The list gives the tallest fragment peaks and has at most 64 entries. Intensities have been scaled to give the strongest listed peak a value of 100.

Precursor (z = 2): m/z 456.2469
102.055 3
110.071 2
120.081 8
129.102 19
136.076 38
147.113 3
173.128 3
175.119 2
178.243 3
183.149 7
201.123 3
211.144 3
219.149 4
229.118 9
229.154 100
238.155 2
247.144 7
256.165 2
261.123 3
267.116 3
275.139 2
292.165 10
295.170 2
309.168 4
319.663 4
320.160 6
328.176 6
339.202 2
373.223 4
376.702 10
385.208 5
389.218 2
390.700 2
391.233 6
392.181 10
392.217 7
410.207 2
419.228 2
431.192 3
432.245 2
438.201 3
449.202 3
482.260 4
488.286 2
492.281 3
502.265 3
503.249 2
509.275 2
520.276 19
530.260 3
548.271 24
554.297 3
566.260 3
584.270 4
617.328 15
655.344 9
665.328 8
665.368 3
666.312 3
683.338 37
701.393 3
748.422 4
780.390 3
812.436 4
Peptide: YKVEYPI, 0.99
Modified residues: none | Error: -0.8 ppm | Backbone bonds with an ion: 6 of 6 | Taxon: Homo sapiens | Specificity: one end was not made by the enzyme | Order not fixed by the main ion series: none
Interpreted peaks: 102.055 = imm(E) | 136.076 = imm(Y) | 201.123 = VE-CO internal | 211.144 = y2-H2O | 229.118 = VE internal | 229.154 = y2 | 261.123 = YP internal | 275.139 = b2-NH3 | 292.165 = b2 | 373.223 = b3-H2O | 390.700 = b6++ | 391.233 = b3 | 392.181 = VEY internal | 392.217 = y3 | 492.281 = a4 | 502.265 = b4-H2O | 503.249 = b4-NH3 | 520.276 = b4 | 655.344 = a5 | 665.328 = b5-H2O | 666.312 = b5-NH3 | 683.338 = b5 | 748.422 = y6 | 780.390 = b6

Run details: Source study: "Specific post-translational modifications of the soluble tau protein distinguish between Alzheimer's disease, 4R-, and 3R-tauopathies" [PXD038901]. Sample: Homo sapiens. The study asks whether post-translational modifications of soluble and aggregated tau distinguish Alzheimer's disease, 4R-tauopathies and 3R-tauopathies. Post mortem cortex from Alzheimer's disease, corticobasal degeneration, Pick's disease, frontotemporal lobar degeneration and non-demented control donors was split into sarkosyl-soluble and sarkosyl-insoluble fractions. These were analysed by untargeted and targeted LC-MS/MS. Sample details: material: post mortem brain cortex. The sample was digested using trypsin. Setup: Orbitrap Fusion Lumos, HCD.